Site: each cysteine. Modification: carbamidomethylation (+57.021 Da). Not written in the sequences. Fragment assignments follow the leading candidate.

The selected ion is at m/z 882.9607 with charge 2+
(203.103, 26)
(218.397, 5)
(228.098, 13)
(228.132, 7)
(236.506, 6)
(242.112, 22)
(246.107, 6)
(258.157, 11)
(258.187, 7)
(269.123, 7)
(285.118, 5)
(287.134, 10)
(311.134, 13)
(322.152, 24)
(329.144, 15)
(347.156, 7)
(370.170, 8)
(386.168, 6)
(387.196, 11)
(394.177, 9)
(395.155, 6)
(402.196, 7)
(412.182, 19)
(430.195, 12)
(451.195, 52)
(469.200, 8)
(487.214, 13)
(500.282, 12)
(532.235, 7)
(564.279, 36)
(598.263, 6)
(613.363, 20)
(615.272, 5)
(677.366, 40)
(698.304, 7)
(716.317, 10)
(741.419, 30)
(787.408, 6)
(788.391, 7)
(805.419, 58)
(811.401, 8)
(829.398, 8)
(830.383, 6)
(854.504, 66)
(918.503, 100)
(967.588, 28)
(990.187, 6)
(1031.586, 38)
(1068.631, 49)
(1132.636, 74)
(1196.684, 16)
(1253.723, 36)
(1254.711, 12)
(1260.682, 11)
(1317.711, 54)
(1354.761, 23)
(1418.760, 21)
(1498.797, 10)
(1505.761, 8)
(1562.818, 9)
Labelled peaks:
ion	m/z
y7	918.503
y9	1132.636
y7-CH4SO	854.504
y6	805.419
y11	1317.711
y3	451.195
y9-CH4SO	1068.631
y5	677.366
y8	1031.586
y4	564.279
y11-CH4SO	1253.723
y6-CH4SO	741.419
y8-CH4SO	967.588
b2	203.103
y2	322.152
y12-CH4SO	1354.761
b3-H2O	242.112
y12	1418.760
y5-CH4SO	613.363
b4-H2O	329.144
b6-H2O	487.214
TGS-H2O internal	228.098
y4-CH4SO	500.282
b5-H2O	430.195
y3-CH4SO	387.196
y2-CH4SO	258.157
y10	1260.682
b8-H2O	716.317
TGQ internal	287.134
y14	1562.818
b9-H2O	829.398
y6-NH3	788.391
TGQ-H2O internal	269.123
b4	347.156
b9-NH3	830.383
TGS internal	246.107
y6-H2O	787.408
b7-H2O	615.272
Peptide call: TTGSTGQTILQLLEM(+15.99)R
Chance of being right: 99%
Modifications: oxidation on M15 | Molecular formula: C73H129N21O27S | Theoretical neutral mass: 1763.9087 Da | Matched intensity: 84% | Cleavages seen: 12 of 15 | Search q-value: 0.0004 | From protein: Small ribosomal subunit protein uS4 (rpsD, B1XI84) | Protein positions: 76-91 | Observed mass: 1763.907 Da | Residues the ladder does not order: G3-S4, M15-R16

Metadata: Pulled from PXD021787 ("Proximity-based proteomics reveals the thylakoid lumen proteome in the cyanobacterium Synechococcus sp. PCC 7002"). Species in the dataset: Synechococcus sp. and Picosynechococcus sp. PCC 7002. Experimental condition: strain: PCC 7002; material: cells; medium: A+ medium, 37 °C, continuous light; treatment: biotin-phenol 2.5 mM 30 min then H2O2 10 mM 1 min (APEX2 labelling); extract: streptavidin enrichment of biotinylated proteins, on-bead trypsin digest. The proteins were cleaved with trypsin. The instrument used was Q Exactive HF-X. Fragments with a clear isotope pattern were recalculated as singly charged ions.